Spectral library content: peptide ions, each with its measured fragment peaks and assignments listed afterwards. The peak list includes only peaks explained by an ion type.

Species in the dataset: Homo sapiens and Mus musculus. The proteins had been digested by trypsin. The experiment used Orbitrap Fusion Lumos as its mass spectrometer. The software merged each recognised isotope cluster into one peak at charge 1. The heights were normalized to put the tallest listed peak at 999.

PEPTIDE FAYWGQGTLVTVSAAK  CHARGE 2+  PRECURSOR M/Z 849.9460
(1131.636,999) y12
(946.556,574) y10
(675.402,213) y7
(576.336,566) y6
(475.287,176) y5
(382.175,226) b3
(376.219,557) y4
(372.164,162) int(WGQ)
(350.148,223) int(YW)
(322.155,395) int(YW-28)
(289.187,121) y3
(244.110,124) int(WG)
(219.113,771) b2
(218.149,274) y2
(191.118,598) a2
(159.092,987) Imm-W
(159.077,137) int(GT)
(147.113,264) y1
Chance of being right: 0.99

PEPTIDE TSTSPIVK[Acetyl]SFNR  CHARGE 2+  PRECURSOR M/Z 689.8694
(1190.657,97) y10
(1089.605,224) y9
(1002.573,999) y8
(985.553,45) y8-17
(984.555,34) y8-18
(905.520,222) y7
(792.437,496) y6
(693.371,369) y5
(567.351,29) int(PIVK[Acetyl]S)
(523.265,219) y4
(501.792,159) y8^2
(480.315,38) int(PIVK[Acetyl])
(359.157,78) b4-18
(310.213,51) int(PIV)
(298.179,27) int(SPI)
(272.126,84) b3-18
(270.181,35) int(VK[Acetyl])
(211.144,118) int(PI)
(189.087,124) b2
(185.091,47) int(SP)
(183.149,194) int(PI-28)
(175.119,119) y1
(171.076,172) b2-18
(161.092,95) a2
(158.094,21) y1-17
(126.091,21) Imm-K(ac)-17
Chance of being right: 0.90